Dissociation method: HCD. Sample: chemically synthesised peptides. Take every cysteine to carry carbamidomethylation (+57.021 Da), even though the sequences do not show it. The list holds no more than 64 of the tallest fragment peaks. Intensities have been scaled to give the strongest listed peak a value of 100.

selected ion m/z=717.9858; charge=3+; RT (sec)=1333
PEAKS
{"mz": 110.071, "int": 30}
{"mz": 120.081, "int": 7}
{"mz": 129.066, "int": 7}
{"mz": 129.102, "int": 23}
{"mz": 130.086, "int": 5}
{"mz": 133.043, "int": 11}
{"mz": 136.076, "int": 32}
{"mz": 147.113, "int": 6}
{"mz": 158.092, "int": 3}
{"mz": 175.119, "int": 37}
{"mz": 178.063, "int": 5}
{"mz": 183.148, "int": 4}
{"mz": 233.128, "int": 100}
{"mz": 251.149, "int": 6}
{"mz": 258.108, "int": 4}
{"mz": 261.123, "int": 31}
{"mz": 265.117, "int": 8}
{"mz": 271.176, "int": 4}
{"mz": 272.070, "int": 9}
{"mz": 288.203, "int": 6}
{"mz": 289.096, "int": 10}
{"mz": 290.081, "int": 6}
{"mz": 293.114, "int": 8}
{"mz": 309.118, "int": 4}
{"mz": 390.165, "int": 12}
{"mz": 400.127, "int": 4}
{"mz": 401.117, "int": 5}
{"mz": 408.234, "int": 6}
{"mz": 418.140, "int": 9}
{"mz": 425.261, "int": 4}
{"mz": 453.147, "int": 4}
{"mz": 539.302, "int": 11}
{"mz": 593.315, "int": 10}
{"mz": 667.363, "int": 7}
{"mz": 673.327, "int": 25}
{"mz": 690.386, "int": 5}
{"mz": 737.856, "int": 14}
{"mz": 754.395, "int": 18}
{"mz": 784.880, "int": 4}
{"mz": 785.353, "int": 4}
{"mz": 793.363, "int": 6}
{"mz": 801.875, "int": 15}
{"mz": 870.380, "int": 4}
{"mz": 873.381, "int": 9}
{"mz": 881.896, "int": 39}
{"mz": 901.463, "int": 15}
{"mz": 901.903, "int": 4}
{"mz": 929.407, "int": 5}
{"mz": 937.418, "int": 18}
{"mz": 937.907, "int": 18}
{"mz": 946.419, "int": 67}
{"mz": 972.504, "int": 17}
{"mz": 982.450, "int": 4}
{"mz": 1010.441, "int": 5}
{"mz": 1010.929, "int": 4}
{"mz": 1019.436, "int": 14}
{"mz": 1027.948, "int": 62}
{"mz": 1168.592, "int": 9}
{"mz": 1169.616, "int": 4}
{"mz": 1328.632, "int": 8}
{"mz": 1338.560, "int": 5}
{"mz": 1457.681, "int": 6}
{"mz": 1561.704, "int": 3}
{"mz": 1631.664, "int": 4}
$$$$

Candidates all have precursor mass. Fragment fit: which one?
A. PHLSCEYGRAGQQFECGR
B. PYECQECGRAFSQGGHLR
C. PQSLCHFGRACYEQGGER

Chosen: B (PYECQECGRAFSQGGHLR). b and y ions that find a matching peak: 2 for A, 17 for B and 3 for C.

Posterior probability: 99%
Fragment annotation: 110.071 imm(H) | 120.081 imm(F) | 133.043 imm(C(cam)) | 136.076 imm(Y) | 158.092 y1-NH3 | 175.119 y1 | 233.128 a2 | 251.149 internal HL | 258.108 internal QE | 261.123 b2 | 265.117 internal YE-CO | 271.176 y2-NH3 | 272.070 internal EC-H2O | 288.203 y2 | 289.096 internal CQ | 290.081 internal EC | 293.114 internal YE | 390.165 b3 | 400.127 internal ECQ-H2O | 408.234 y3-NH3 | 418.140 internal ECQ | 425.261 y3 | 453.147 internal YEC | 539.302 y5 | 593.315 y11++ | 667.363 y6 | 673.327 y12++ | 737.856 y13++ | 754.395 y7 | 793.363 y14-NH3++ | 801.875 y14++ | 873.381 y15-NH3++ | 881.896 y15++ | 901.463 y8 | 937.418 y16-H2O++ | 937.907 y16-NH3++ | 946.419 y16++ | 972.504 y9 | 1019.436 y17-NH3++ | 1027.948 y17++ | 1168.592 y11-NH3 | 1328.632 y12-NH3 | 1457.681 y13-NH3